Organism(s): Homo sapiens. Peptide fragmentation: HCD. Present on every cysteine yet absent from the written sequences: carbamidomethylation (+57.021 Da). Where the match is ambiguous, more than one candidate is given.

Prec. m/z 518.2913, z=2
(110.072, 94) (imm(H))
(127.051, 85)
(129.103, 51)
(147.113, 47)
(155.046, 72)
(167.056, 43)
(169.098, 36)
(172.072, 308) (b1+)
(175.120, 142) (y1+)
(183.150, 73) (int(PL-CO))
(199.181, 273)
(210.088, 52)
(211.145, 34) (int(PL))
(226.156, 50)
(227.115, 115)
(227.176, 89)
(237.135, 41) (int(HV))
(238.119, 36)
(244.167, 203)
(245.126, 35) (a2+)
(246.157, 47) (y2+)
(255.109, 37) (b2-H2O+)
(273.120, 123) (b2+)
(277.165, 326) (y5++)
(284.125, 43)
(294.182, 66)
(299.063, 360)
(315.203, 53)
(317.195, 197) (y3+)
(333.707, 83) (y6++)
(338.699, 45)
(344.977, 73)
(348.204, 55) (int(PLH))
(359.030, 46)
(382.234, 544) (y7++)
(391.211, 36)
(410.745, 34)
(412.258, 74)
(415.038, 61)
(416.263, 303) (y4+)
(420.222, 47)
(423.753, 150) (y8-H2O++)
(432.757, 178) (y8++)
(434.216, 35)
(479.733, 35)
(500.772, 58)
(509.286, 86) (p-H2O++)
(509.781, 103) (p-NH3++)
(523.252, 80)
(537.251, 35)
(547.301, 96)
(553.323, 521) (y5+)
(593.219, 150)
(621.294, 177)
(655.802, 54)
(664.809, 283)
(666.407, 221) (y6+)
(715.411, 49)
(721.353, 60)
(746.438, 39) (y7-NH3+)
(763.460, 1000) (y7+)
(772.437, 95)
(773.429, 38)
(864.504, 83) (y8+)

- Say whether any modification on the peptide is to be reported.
  Yes. Modification list: carbamylation on the N-terminus.

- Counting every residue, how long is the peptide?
  It contains 9 residues.

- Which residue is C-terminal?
  Residue: arginine (R).

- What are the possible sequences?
  [Carbamyl]-QTPLHVAAR
Match probability: 0.99
Competing matches: none

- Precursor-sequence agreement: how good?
  The deviation from the calculated m/z of 518.2883 is +5.7 ppm.